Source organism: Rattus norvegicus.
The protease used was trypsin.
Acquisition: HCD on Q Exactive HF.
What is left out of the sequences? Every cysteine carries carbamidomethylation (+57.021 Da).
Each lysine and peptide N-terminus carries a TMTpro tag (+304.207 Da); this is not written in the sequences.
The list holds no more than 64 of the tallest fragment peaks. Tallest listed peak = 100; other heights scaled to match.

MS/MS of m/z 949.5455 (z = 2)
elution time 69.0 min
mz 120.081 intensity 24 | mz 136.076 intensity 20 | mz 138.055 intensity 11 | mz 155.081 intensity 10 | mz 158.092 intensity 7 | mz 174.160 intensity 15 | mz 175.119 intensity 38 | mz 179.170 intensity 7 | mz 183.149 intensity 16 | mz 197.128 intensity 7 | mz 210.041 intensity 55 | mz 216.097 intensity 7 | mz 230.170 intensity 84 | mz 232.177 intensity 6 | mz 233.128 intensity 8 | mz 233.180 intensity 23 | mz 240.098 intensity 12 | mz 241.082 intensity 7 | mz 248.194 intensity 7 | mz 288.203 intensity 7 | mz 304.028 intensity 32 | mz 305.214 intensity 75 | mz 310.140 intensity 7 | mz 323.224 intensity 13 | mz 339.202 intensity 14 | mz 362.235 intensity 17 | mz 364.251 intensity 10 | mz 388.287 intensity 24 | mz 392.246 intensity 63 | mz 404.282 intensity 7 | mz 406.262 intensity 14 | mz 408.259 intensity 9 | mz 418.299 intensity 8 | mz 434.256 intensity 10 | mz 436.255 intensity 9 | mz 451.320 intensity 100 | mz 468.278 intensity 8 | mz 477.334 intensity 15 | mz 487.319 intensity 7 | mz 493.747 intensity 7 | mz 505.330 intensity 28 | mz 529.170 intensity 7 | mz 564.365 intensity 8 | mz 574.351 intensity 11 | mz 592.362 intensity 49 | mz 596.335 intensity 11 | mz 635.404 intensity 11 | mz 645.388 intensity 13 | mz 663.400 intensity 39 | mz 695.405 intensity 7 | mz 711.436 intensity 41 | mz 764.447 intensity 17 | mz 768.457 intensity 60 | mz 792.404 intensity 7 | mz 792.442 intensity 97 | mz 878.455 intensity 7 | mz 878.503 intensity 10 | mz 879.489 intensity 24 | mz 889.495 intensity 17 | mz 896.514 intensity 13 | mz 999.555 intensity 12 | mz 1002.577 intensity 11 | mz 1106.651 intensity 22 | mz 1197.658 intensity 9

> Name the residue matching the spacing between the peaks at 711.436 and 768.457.
A residue mass of 57.021, that of glycine (G), matches the observed gap of 57.021.

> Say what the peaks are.
* 451.320 = y1
* 711.436 = y3
* 768.457 = y4
* 896.514 = y5
* 1106.651 = y7
* 392.246 = b1
* 505.330 = b2
* 592.362 = b3
* 663.400 = b4
* 792.442 = b5
* 889.495 = b6
* 1002.577 = b7
* 879.489 = y5-NH3
* 487.319 = b2-H2O
* 574.351 = b3-H2O
* 645.388 = b4-H2O
* 364.251 = a1
* 477.334 = a2
* 564.365 = a3
* 635.404 = a4
* 764.447 = a5
* 155.081 = internal-GP
* 339.202 = internal-PIQ
* 136.076 = Y immonium
* 305.214 = cleaved tag

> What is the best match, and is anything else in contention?
  SLSAEPIQGPYK [0.99]

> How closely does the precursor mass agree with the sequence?
The calculated value is m/z 949.5476, and the resulting error is -2.2 ppm.

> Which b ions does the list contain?
b1, b2, b3, b4, b5, b6 and b7.

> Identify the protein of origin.
Alpha-1-inhibitor 3 (A1i3, P14046), residues 193 to 204 (other genes whose proteins hold it: 4).

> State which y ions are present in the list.
y1, y3, y4, y5 and y7.